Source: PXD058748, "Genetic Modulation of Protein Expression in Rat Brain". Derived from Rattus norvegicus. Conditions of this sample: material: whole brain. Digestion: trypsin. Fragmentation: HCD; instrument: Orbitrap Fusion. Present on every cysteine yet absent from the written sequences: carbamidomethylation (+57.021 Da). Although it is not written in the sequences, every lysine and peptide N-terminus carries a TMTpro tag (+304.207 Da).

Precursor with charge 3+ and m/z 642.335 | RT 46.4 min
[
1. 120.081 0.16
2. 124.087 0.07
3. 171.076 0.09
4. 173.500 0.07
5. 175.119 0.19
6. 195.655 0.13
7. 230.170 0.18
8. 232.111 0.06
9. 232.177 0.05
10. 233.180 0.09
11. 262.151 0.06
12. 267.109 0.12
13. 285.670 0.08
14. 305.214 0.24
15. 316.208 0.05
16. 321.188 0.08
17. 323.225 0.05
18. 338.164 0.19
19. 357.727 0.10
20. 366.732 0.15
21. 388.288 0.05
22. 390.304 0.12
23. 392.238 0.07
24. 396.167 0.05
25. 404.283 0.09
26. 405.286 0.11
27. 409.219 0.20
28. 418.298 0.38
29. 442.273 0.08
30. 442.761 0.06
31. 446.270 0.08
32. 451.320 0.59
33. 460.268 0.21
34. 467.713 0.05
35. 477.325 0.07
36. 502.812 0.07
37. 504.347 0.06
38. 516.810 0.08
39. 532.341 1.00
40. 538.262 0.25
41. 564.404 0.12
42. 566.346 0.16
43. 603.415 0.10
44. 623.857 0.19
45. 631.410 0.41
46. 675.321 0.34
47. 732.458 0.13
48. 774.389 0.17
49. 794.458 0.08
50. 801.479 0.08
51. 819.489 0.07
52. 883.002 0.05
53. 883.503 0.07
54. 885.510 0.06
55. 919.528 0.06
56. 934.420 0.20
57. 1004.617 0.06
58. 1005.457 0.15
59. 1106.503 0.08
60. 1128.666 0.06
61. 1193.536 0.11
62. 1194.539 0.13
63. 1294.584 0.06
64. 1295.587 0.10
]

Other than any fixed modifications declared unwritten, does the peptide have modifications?
None.

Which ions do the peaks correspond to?
y1 = 175.119; y2 = 262.151; y3 = 409.219; y4 = 538.262; y5 = 675.321; y5++ = 338.164; y6 = 774.389; y7 = 934.420; y7++ = 467.713; y8 = 1005.457; y9 = 1106.503; y10 = 1193.536; y11 = 1294.584; b1 = 418.298; b2 = 532.341; b3 = 631.410; b4 = 732.458; b5 = 819.489; b5-H2O = 801.479; a1 = 390.304; a2 = 504.347; a3 = 603.415; int HE = 267.109; F immonium = 120.081; whole tag = 305.214; y10 iso1 = 1194.539

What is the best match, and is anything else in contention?
INVTSTACVHEFSR (confidence 99%)

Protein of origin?
RAB11-binding protein RELCH (Relch, A0A8I5ZRA1), residues 857 to 870.